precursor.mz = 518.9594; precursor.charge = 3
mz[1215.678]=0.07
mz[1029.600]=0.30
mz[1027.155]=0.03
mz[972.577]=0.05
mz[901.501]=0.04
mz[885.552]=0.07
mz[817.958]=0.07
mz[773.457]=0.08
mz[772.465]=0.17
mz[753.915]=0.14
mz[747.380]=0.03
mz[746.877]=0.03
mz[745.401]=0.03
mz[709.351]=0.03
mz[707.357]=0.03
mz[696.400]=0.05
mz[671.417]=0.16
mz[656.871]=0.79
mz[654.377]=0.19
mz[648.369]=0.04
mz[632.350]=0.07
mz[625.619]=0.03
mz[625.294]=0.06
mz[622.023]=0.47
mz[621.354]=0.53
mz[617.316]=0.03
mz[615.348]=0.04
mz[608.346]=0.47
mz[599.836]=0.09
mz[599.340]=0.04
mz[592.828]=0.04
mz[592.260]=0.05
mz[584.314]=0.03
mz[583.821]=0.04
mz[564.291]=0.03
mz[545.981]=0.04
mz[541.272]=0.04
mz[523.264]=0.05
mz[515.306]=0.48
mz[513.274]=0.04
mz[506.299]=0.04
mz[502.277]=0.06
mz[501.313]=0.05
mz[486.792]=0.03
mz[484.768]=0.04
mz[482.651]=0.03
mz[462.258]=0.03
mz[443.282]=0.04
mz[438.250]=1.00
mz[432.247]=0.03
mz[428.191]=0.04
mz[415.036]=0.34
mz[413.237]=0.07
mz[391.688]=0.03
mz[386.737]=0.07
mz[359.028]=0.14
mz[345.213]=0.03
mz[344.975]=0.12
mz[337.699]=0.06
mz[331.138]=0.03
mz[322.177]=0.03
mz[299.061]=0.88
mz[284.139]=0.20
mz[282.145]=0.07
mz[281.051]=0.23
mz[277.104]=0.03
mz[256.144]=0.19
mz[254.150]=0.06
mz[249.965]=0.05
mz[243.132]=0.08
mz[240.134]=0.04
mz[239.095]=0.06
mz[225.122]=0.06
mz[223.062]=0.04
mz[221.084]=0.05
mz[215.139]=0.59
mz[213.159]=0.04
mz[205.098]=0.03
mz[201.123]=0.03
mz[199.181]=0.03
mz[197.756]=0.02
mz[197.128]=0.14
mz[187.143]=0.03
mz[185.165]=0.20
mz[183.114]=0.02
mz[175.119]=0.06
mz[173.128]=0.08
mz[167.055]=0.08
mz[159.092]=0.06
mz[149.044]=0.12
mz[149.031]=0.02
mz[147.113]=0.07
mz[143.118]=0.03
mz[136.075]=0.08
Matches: {"ELPWGSLTGIRPTK": 0.99}
PTMs: none; Precursor mass error: -0.1 ppm; Intensity explained: 45%; Cleavages seen: 10 of 13; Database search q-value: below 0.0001; Neutral mass: 1553.856 Da; Residues the ladder does not order: E1-L2, G9-I10, P12-T13
Explained peaks: 438.250 is y12³⁺, 656.871 is y12²⁺, 215.139 is a2, 515.306 is y10²⁺, 608.346 is y11²⁺, 1029.600 is y10, 772.465 is y7, 671.417 is y6, 599.836 is y11-NH3²⁺, 243.132 is b2, 885.552 is y8, 386.737 is y7²⁺, 147.113 is y1, 1215.678 is y11, 225.122 is b2-H2O, 159.092 is imm W, 501.313 is y4, 972.577 is y9, 506.299 is y10-H2O²⁺, 443.282 is y8²⁺, 541.272 is int. PWGSL, 513.274 is p-NH3³⁺, 428.191 is int. PWGS, 599.340 is y11-H2O²⁺, 486.792 is y9²⁺, 331.138 is int. WGS, 345.213 is y3, 322.177 is b3-H2O

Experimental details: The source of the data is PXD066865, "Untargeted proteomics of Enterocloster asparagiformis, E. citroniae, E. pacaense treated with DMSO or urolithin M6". The sample: material: cell lysate; treatment: vehicle (DMSO); time: 4 h. The digest was prepared with trypsin. Which instrument? Orbitrap Fusion.